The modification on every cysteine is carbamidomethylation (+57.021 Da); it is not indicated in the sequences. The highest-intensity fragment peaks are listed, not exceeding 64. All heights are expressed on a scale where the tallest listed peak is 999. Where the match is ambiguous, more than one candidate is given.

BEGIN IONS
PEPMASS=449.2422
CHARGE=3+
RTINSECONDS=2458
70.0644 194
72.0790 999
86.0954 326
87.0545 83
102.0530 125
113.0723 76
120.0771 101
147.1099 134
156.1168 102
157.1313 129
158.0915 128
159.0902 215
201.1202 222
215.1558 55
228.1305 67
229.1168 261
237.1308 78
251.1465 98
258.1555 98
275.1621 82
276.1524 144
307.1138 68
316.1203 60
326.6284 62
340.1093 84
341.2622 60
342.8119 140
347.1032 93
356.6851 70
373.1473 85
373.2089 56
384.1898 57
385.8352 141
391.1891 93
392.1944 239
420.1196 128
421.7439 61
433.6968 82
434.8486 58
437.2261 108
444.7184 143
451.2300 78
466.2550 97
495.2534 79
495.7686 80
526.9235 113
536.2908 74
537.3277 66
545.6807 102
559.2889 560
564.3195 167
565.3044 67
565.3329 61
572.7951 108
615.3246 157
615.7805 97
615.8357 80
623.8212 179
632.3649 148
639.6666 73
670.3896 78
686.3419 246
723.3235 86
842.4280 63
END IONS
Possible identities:
1. VEGEWIIKDEK 0.95
Monoisotopic mass: 1344.6925 Da | Explained intensity: 44% | Bonds covered: 7 of 10 | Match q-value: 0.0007 | Protein match: Activator of Hsp90 ATPase AHSA1-like N-terminal domain-containing protein (L484_020747, W9QUG2) | Location: 147-157 | Order not shown by the fragments: G3-E4, W5-I6, I7-K8
Labelled peaks:
* 72.08 = immonium V
* 559.29 = y9 2+
* 86.10 = immonium L/I
* 229.12 = b2
* 201.12 = a2
* 159.09 = immonium W
* 623.82 = y10 2+
* 615.32 = y5-NH3
* 632.36 = y5
* 276.15 = y2
* 147.11 = y1
* 102.05 = immonium E
* 466.26 = y7 2+
* 391.19 = y3
* 373.15 = int(GEW)

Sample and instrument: The sample was prepared from Morus alba. Sample conditions: material: suspension culture cells; extract: total protein, phenol extraction, tryptic digest; time: 24 h. Peptides were generated by digestion with trypsin. Spectra were recorded on 6550 iFunnel Q-TOF LC/MS using CID fragmentation.